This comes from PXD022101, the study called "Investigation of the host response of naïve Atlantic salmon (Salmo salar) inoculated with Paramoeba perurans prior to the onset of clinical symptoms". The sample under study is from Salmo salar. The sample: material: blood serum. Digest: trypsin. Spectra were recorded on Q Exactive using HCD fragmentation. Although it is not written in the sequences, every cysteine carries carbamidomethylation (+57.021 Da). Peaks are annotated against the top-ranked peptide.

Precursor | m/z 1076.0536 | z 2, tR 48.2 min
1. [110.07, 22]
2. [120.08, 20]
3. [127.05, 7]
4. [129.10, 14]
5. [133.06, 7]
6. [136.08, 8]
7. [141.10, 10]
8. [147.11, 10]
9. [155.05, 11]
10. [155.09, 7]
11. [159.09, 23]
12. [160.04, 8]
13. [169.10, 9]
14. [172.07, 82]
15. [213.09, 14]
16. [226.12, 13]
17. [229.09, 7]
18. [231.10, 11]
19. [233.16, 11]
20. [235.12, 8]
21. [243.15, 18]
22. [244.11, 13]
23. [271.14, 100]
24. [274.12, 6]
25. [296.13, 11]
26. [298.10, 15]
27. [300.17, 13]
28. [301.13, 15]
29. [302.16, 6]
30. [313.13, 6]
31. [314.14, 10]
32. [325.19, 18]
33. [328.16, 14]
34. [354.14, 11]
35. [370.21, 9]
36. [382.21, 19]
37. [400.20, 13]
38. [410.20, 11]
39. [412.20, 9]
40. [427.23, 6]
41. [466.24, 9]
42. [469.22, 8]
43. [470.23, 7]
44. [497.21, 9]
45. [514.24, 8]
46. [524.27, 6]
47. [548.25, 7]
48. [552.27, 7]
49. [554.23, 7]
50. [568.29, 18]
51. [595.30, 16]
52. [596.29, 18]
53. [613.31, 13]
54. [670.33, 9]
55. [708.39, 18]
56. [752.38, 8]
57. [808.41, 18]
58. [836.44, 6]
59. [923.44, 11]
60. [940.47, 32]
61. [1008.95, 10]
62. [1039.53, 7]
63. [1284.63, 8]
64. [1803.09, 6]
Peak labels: 133.06 -> y1 +N | 940.47 -> y9 | 1039.53 -> y10 +V | 172.07 -> b2 +GN | 271.14 -> b3 +V | 370.21 -> b4 +V | 427.23 -> b5 +G | 613.31 -> b6 +W | 670.33 -> b7 +G | 923.44 -> y9-NH3 | 155.05 -> b2-NH3 | 410.20 -> b5-NH3 | 595.30 -> b6-H2O | 596.29 -> b6-NH3 | 752.38 -> b8-NH3 | 243.15 -> a3 | 213.09 -> internal TE-H2O | 231.10 -> internal TE | 235.12 -> internal PH | 244.11 -> internal GW | 301.13 -> internal GWG | 400.20 -> internal VGWG | 110.07 -> immonium H | 120.08 -> immonium F | 159.09 -> immonium W
Shortlist:
* GNVVGWGVTEIVPHGGAQFIN (prob. 90%)
Modifications: none
Elemental formula: C98H147N27O28
Mass error: +0.8 ppm
Matched intensity: 56%
Taxon: Salmo salar
Measured neutral mass: 2150.093 Da
Residues the ladder does not order: G1-N2, V8-I11, P13-I20